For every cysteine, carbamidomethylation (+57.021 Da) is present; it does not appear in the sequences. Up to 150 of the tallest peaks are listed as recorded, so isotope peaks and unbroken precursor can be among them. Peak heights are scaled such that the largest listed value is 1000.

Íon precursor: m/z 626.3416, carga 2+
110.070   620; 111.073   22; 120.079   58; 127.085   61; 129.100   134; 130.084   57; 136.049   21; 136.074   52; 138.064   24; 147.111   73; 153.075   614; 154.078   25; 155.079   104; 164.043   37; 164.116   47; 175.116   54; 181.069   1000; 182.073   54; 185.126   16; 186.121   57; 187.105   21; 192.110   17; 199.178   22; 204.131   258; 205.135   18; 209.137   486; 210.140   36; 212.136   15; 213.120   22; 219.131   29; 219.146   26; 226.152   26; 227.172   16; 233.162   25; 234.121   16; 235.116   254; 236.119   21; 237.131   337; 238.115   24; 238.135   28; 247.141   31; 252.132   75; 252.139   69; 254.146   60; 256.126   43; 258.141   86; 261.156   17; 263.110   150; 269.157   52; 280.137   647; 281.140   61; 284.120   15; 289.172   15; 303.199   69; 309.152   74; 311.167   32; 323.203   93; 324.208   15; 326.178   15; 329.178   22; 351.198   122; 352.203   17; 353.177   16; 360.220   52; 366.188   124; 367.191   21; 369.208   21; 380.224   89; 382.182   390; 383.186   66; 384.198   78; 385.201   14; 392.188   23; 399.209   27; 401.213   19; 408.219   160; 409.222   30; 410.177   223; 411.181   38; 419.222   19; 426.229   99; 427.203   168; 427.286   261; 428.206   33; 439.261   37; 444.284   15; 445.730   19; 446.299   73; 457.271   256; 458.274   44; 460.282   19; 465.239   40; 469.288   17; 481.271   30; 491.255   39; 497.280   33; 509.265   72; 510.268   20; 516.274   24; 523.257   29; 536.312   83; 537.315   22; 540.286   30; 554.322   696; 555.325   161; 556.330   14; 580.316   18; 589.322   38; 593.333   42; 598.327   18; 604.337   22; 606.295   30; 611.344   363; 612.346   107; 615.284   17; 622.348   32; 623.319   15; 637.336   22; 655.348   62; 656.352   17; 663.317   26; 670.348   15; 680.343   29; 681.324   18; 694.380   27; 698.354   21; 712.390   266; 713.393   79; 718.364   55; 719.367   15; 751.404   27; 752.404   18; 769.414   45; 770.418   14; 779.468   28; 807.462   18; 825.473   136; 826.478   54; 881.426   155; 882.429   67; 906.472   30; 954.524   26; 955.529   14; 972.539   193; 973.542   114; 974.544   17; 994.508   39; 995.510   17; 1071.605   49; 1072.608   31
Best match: (carb)-HVFLTGPPGVGK
Match confidence: near certain, 99%
Alternative assignments: nothing close
Modified residues: carbamylation on the N-terminus
Theoretical neutral mass: 1250.6772 Da
Error: -6.8 ppm
Backbone bonds with an ion: 11 of 11
Organism: Homo sapiens
Measured neutral mass: 1250.669 Da
Order not shown by the fragments: none
Annotated peaks: 110.070: imm(H); 111.073: imm(H)+i; 120.079: imm(F); 127.085: int(GP-CO); 129.100: y1-H2O; 130.084: y1-NH3; 147.111: y1; 153.075: a1; 154.078: a1+i; 155.079: int(GP); 181.069: b1; 182.073: b1+i; 186.121: y2-H2O; 187.105: y2-NH3; 204.131: y2; 205.135: y2+i; 219.146: int(VF-CO); 233.162: int(FL-CO); 238.115: int(TGP-H2O); 247.141: int(VF); 252.132: int(GPP); 252.139: a2; 254.146: int(PGV); 256.126: int(TGP); 261.156: int(FL); 280.137: b2; 281.140: b2+i; 303.199: y3; 309.152: int(GPPG); 311.167: int(PGVG); 351.198: int(PPGV); 352.203: int(PPGV)+i; 353.177: int(TGPP); 360.220: y4; 369.208: int(LTGP); 399.209: a3; 408.219: int(PPGVG); 409.222: int(PPGVG)+i; 419.222: int(FLTG); 427.203: b3; 428.206: b3+i; 457.271: y5; 458.274: y5+i; 536.312: y11²⁺; 540.286: b4; 554.322: y6; 555.325: y6+i; 556.330: y6+2i; 611.344: y7; 612.346: y7+i; 623.319: b5-H2O; 680.343: b6-H2O; 694.380: y8-H2O; 698.354: b6; 712.390: y8; 713.393: y8+i; 807.462: y9-H2O; 825.473: y9; 826.478: y9+i; 954.524: y10-H2O; 955.529: y10-H2O+i; 972.539: y10; 973.542: y10+i; 974.544: y10+2i; 1071.605: y11; 1072.608: y11+i

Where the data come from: The sample was obtained from Homo sapiens. Recorded for this sample: clinical group: histologically normal; time: adult; material: CD4+ T cells; extract: basic reversed-phase peptide fractionation; method: basic reversed-phase fractionation, LTQ Orbitrap Velos; fraction: 16. The digestion used trypsin. Fragmentation: HCD.